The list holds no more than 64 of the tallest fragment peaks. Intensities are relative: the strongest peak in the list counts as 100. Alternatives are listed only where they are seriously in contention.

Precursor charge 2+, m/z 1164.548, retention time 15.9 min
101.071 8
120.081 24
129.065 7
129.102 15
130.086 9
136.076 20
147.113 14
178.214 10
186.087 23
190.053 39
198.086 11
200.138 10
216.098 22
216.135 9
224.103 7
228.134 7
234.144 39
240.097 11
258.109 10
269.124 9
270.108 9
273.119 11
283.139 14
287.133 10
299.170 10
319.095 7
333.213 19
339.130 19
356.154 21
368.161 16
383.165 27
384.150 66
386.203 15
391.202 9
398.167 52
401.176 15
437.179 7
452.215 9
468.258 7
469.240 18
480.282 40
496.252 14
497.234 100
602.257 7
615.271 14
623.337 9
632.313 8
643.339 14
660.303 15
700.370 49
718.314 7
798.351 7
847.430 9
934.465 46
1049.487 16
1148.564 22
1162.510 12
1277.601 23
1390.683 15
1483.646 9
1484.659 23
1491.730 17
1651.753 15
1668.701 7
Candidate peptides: {"QSANLYC(cam)TLEVDSFGYFVSK": "99%"}
Modified residues: carbamidomethylation on C7 | Molecular formula: C105H154N24O34S | Share of listed intensity explained: 71% | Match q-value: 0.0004 | Neutral mass: 2327.081 Da
Annotated peaks:
| m/z | ion |
|---|---|
| 147.113 | y1 |
| 234.144 | y2 |
| 333.213 | y3 |
| 480.282 | y4 |
| 643.339 | y5 |
| 700.370 | y6 |
| 847.430 | y7 |
| 934.465 | y8 |
| 1049.487 | y9 |
| 1148.564 | y10 |
| 1277.601 | y11 |
| 1390.683 | y12 |
| 1491.730 | y13 |
| 1651.753 | y14 |
| 216.098 | b2 |
| 287.133 | b3 |
| 401.176 | b4 |
| 129.102 | y1-H2O |
| 130.086 | y1-NH3 |
| 216.135 | y2-H2O |
| 198.086 | b2-H2O |
| 269.124 | b3-H2O |
| 270.108 | b3-NH3 |
| 383.165 | b4-H2O |
| 384.150 | b4-NH3 |
| 496.252 | b5-H2O |
| 497.234 | b5-NH3 |
| 660.303 | b6-NH3 |
| 1162.510 | b10-H2O |
| 1668.701 | b15-NH3 |
| 101.071 | a1 |
| 186.087 | internal AN |
| 200.138 | internal NL-CO |
| 228.134 | internal NL |
| 273.119 | internal SAN |
| 299.170 | internal ANL |
| 368.161 | internal FGY |
| 386.203 | internal SANL |
| 120.081 | immonium F |
| 136.076 | immonium Y |

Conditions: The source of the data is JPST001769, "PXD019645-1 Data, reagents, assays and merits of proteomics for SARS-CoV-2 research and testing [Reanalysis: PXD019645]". Cleavage enzyme: trypsin. The instrument was Orbitrap Fusion Lumos.